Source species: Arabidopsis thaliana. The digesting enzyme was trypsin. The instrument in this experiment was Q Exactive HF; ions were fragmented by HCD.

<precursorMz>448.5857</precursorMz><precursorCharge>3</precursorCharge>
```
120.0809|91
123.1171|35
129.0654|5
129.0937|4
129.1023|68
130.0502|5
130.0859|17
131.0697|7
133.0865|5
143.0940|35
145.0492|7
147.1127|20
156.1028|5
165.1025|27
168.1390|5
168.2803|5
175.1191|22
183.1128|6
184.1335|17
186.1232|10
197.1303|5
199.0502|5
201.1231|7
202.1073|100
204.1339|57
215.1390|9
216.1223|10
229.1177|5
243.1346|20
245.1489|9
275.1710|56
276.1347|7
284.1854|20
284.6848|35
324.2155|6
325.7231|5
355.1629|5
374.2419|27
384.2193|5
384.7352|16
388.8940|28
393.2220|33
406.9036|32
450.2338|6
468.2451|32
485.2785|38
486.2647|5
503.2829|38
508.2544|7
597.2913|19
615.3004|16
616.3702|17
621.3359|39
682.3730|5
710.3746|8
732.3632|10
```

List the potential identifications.
ELKDEILEVAGK
P(correct): 0.99

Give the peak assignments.
y_1-H2O (129.1023); y_2 (204.1339); y_3 (275.1710); y_5 (503.2829); y_5-H2O (485.2785); b_4-H2O (468.2451); y_4 (374.2419); y_1 (147.1127); b_2 (243.1346); b_5-H2O (597.2913); y_1-NH3 (130.0859); y_6 (616.3702); b_5 (615.3004); y_2-H2O (186.1232); a_2 (215.1390); b_6-H2O (710.3746); b_4 (486.2647)

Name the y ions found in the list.
y1, y2, y3, y4, y5 and y6.

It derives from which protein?
Magnesium-chelatase subunit ChlD, chloroplastic (CHLD, Q9SJE1), residues 690 to 701; number of other genes with the same peptide: 2.